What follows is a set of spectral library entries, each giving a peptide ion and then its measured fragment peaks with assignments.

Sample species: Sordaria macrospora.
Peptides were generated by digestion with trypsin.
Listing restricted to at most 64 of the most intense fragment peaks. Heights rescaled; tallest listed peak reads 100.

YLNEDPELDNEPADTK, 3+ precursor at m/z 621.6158
<peaks>
129.101 (7)
136.076 (32) (Y immonium)
147.113 (5) (y1)
169.098 (4) (int(PA))
185.056 (3)
196.599 (4)
199.108 (4) (int(PE-CO))
216.098 (5) (int(NE-CO))
226.083 (8) (int(NE-H2O))
227.103 (17) (int(PE))
228.134 (3) (int(LN))
229.120 (7) (int(LD))
230.078 (7) (int(DN))
230.150 (5) (y2-H2O)
244.093 (21) (int(NE))
249.160 (30) (a2)
266.143 (5) (y5^2)
277.155 (13) (b2)
284.125 (24) (int(PAD))
340.189 (3) (int(PEL))
341.109 (4) (int(NED-H2O))
342.093 (5)
342.131 (4) (int(EDP))
343.162 (3) (int(LDN))
357.178 (4) (int(LNE))
359.120 (22) (int(NED))
363.189 (9) (y3)
367.163 (2)
385.173 (9) (int(PADT))
390.167 (4)
391.199 (10) (b3)
403.185 (3)
434.226 (8) (y4)
437.201 (4)
455.221 (9)
472.203 (5) (int(LNED))
495.314 (39)
513.266 (8) (y5-H2O)
520.244 (8) (b4)
531.279 (100) (y5)
569.261 (3) (int(PELDN))
572.238 (5)
618.243 (7) (b5-NH3)
635.267 (39) (b5)
642.314 (9) (y6-H2O)
660.321 (8) (y6)
698.301 (8) (int(PELDNE))
732.317 (6) (b6)
757.334 (6) (y7-NH3)
774.365 (21) (y7)
775.359 (4)
817.467 (3)
818.475 (10)
844.341 (5) (b7-NH3)
861.364 (29) (b7)
871.381 (3) (y8-H2O)
872.362 (15) (y8-NH3)
889.391 (32) (y8)
890.380 (3)
974.437 (2)
985.448 (7) (y9-NH3)
1002.471 (13) (y9)
1089.479 (3) (b9)
1228.573 (5) (y11)
</peaks>
Match probability: 0.99

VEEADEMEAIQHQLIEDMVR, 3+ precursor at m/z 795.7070
<peaks>
175.119 (16) (y1)
183.113 (8)
187.071 (4) (int(AD))
201.086 (5) (int(EA))
201.123 (100) (a2)
229.118 (97) (b2)
241.081 (7) (int(EE-H2O))
245.076 (13) (int(DE))
259.092 (10) (int(EE))
261.090 (7) (int(EM))
298.103 (7) (int(EAD-H2O))
312.120 (5) (int(EEA-H2O))
316.113 (11) (int(EAD))
330.127 (5) (int(EEA))
332.126 (9) (int(MEA))
358.161 (23) (b3)
376.117 (5) (int(DEM))
405.228 (32) (y3)
427.144 (16)
445.156 (6) (int(EEAD))
520.253 (16) (y4)
558.181 (6)
576.195 (14)
625.809 (5)
626.320 (8)
647.231 (4)
649.297 (29) (y5)
687.228 (8)
711.302 (16)
727.383 (7)
762.380 (35) (y6)
776.274 (10)
782.901 (4)
791.908 (6)
857.427 (16)
875.466 (44) (y7)
912.427 (4)
912.941 (10) (y15-NH3^2)
922.439 (4)
985.504 (5) (y8-H2O)
986.507 (5) (y8-H2O+i)
1003.526 (45) (y8)
1005.968 (4) (y17-NH3^2)
1014.482 (7) (y17^2)
1014.980 (34)
1015.467 (6)
1070.495 (21) (y18-NH3^2)
1135.021 (11)
1135.500 (5)
1140.583 (86) (y9)
1142.578 (5)
1154.467 (6)
1251.614 (18) (y10-NH3)
1268.644 (66) (y10)
1270.624 (5)
1381.727 (42) (y11)
1452.760 (46) (y12)
1563.791 (8) (y13-H2O)
1581.814 (23) (y13)
1712.843 (29) (y14)
1841.886 (31) (y15)
1956.911 (64) (y16)
2156.992 (96) (y18)
2286.028 (31) (y19)
</peaks>
Match probability: 0.99

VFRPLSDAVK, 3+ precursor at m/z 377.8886
<peaks>
80.930 (5)
84.045 (7)
84.081 (47) (K-NH3 immonium)
86.097 (100) (L/I immonium)
90.860 (4)
101.071 (7)
110.071 (28)
120.081 (61) (F immonium)
126.456 (5)
126.474 (4)
129.102 (73) (y1-H2O)
130.086 (57) (y1-NH3)
135.167 (4)
136.075 (36)
143.082 (4)
147.113 (91) (y1)
157.134 (31)
159.091 (5)
166.062 (6)
175.119 (21)
183.149 (5)
185.128 (6)
199.180 (11)
219.149 (17) (a2)
221.129 (34)
226.155 (7)
244.165 (51)
246.182 (12) (y2)
249.159 (6)
251.150 (12)
260.198 (5)
274.103 (5) (int(SDA))
287.150 (18)
293.196 (7)
301.800 (33)
304.175 (6)
317.219 (18) (y3)
321.188 (7)
345.710 (5)
380.219 (5)
393.225 (13)
394.209 (8)
398.220 (14)
398.279 (5)
403.241 (4) (b3)
431.230 (7)
443.263 (7) (y8^2)
454.711 (4)
480.297 (4)
506.304 (13)
516.794 (73) (y9^2)
569.302 (9)
571.344 (28)
617.359 (7)
640.341 (8)
656.379 (42)
716.369 (66)
729.410 (7) (y7)
787.407 (80)
815.439 (16) (b7)
858.480 (37) (a8)
873.500 (5)
886.468 (46) (b8)
928.336 (6)
</peaks>
Match probability: 0.99

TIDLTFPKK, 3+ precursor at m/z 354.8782
<peaks>
74.060 (20) (y1^2)
84.045 (6)
84.081 (8) (K-NH3 immonium)
86.097 (44) (L/I immonium)
88.040 (3) (D immonium)
91.058 (2)
101.071 (11)
120.081 (22) (F immonium)
126.448 (1)
127.087 (3)
129.102 (18) (y1-H2O)
130.086 (5) (y1-NH3)
143.118 (5)
147.113 (6) (y1)
169.134 (5)
173.129 (2)
175.090 (2)
183.113 (5)
187.144 (100) (a2)
197.128 (2) (b2-H2O)
197.641 (2)
201.124 (76) (int(ID-CO))
215.140 (8) (b2)
221.128 (5) (int(TF-CO))
226.155 (33) (int(PK))
229.118 (17) (int(ID))
244.166 (3)
249.124 (1) (int(TF))
257.197 (2) (y2-H2O)
275.207 (5) (y2)
283.238 (6)
285.009 (5)
312.154 (9) (b3-H2O)
330.165 (8) (b3)
372.260 (48) (y3)
373.223 (3) (int(FPK))
415.741 (2) (y7-H2O^2)
501.315 (2) (y4-H2O)
506.308 (2)
519.330 (16) (y4)
620.377 (36) (y5)
733.457 (5) (y6)
848.481 (6) (y7)
1050.235 (1)
</peaks>
Match probability: 0.99

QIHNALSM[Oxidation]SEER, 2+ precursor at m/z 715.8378
<peaks>
110.072 (90) (H immonium)
126.455 (4)
129.066 (5)
129.102 (12)
175.119 (30) (y1)
196.145 (43)
197.129 (14)
214.155 (33) (a2)
223.156 (5) (int(IH-CO))
224.139 (23) (b2-H2O)
251.150 (9) (int(IH))
252.109 (27) (int(HN))
279.145 (5)
304.161 (33) (y2)
323.146 (6) (int(HNA))
334.188 (11)
343.191 (5)
361.199 (19) (b3-H2O)
362.182 (38) (b3-NH3)
379.207 (36) (b3)
387.273 (5)
436.229 (7) (int(IHNA))
443.221 (7)
448.232 (11)
475.245 (5) (b4-H2O)
476.226 (25) (b4-NH3)
516.315 (6)
520.237 (14) (y4)
524.757 (5)
546.281 (10) (b5-H2O)
547.263 (39) (b5-NH3)
563.269 (24) (y10-CH4SO^2)
564.292 (7) (b5)
579.281 (6)
593.285 (7)
595.270 (37) (y10^2)
603.273 (10) (y5-CH4SO)
653.375 (10)
660.340 (9) (b6-NH3)
665.830 (5)
666.879 (41)
667.269 (6) (y5)
690.307 (48) (y6-CH4SO)
698.320 (7)
706.833 (43) (parent-H2O^2)
707.323 (31) (parent-NH3^2)
754.305 (40) (y6)
790.421 (5)
803.390 (40) (y7-CH4SO)
814.384 (4)
867.391 (48) (y7)
874.427 (59) (y8-CH4SO)
877.461 (8)
885.430 (11)
938.424 (47) (y8)
971.432 (8)
988.465 (100) (y9-CH4SO)
989.452 (4)
990.531 (5)
1048.500 (30)
1052.469 (83) (y9)
1125.531 (56) (y10-CH4SO)
1189.522 (39) (y10)
1348.655 (74)
</peaks>
Match probability: 0.99